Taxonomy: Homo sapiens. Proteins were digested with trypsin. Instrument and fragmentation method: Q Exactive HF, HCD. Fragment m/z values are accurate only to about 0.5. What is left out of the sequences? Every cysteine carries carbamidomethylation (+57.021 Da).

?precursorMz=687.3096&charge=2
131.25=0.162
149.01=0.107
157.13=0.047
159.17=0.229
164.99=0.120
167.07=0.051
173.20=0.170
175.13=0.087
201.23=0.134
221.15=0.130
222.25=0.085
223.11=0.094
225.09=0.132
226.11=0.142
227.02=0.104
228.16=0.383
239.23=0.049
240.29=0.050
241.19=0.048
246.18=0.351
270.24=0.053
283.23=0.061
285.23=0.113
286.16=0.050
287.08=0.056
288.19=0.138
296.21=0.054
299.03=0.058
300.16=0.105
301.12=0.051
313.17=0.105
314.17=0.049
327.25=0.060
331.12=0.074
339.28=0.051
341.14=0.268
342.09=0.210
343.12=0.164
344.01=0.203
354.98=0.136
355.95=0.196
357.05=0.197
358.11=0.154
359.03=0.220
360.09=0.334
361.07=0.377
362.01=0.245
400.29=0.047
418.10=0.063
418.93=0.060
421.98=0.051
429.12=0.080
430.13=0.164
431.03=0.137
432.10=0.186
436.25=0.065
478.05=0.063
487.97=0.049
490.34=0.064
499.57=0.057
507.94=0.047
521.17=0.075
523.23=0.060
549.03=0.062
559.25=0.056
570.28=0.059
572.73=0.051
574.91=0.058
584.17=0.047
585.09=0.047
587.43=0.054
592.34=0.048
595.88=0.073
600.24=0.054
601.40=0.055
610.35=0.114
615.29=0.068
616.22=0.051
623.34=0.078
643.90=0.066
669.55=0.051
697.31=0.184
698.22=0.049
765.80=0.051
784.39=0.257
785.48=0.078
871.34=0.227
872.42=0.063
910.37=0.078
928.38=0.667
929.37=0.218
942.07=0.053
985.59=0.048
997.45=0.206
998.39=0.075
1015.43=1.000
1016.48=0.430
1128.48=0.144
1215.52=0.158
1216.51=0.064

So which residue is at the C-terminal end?
Residue: arginine (R).

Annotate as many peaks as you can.
m/z 175.13: y1 +R
m/z 436.25: y4 +SSS
m/z 523.23: y5 +S
m/z 610.35: y6 +S
m/z 697.31: y7 +S
m/z 784.39: y8 +S
m/z 871.34: y9 +S
m/z 928.38: y10 +G
m/z 1015.43: y11 +S
m/z 1128.48: y12 +L
m/z 1215.52: y13 +S
m/z 643.90: y14^2 +A
m/z 159.17: b2 +SA
m/z 246.18: b3 +S
m/z 157.13: y1-H2O
m/z 592.34: y6-H2O
m/z 228.16: b3-H2O
m/z 341.14: b4-H2O
m/z 997.45: y11-H2O or a12
m/z 698.22: y7+i
m/z 785.48: y8+i
m/z 872.42: y9+i
m/z 929.37: y10+i
m/z 1016.48: y11+i
m/z 1216.51: y13+i

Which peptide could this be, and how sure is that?
SASLSGSSSSSSSSR
Probability: 99%
Next best: none found